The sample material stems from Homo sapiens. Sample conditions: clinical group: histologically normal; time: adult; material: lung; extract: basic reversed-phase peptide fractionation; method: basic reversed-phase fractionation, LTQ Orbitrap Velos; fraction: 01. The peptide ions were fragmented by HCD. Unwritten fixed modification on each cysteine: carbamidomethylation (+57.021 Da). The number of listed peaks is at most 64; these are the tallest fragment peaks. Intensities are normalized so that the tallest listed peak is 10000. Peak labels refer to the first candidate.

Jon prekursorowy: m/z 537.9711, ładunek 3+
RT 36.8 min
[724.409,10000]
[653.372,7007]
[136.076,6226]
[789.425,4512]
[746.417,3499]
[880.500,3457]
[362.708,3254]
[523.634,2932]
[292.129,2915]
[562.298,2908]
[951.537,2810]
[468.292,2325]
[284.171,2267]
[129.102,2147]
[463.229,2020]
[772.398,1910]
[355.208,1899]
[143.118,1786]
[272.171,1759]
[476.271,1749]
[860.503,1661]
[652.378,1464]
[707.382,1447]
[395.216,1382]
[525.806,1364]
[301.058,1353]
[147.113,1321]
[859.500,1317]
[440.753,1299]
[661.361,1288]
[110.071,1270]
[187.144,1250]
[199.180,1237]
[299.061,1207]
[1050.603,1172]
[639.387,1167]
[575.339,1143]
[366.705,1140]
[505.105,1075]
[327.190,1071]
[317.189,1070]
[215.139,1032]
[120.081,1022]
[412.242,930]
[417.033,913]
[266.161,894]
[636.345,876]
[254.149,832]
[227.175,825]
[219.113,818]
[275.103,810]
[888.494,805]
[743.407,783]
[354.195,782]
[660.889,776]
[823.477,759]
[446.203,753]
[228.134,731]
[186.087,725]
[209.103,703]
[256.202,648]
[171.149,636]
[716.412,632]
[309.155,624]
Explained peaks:
y(1) +K	147.113
y(2) +H	284.171
y(3) +A	355.208
y(4) +L	468.292
y(6) +NA	653.372
y(6)²⁺	327.190
y(7) +A	724.409
y(7)²⁺	362.708
y(8) +V	823.477
y(8)²⁺	412.242
y(9) +G	880.500
y(9)²⁺	440.753
y(10) +A	951.537
y(10)²⁺	476.271
y(11) +V	1050.603
y(11)²⁺	525.806
y(12)²⁺ +V	575.339
y(13)²⁺ +K	639.387
b(3) +[Carbamyl]-YQK	463.229
b(4) +V	562.298
b(5) +V	661.361
b(6)²⁺ +A	366.705
b(7) +G	789.425
b(7)²⁺	395.216
b(8) +V	888.494
y(1)-H2O	129.102
y(2)-H2O	266.161
y(6)-NH3	636.345
y(7)-NH3	707.382
y(7)-NH3²⁺	354.195
b(3)-NH3	446.203
b(7)-NH3	772.398
a(8)	860.503
AN internal	186.087
AH internal	209.103
VAG internal	228.134
Imm-H	110.071
Imm-Y	136.076
Match: [Carbamyl]-YQKVVAGVANALAHK
Confidence: secure, 99%
Mods: carbamylation on the N-terminus
Calculated mass: 1610.8893 Da
Neutral mass: 1610.891 Da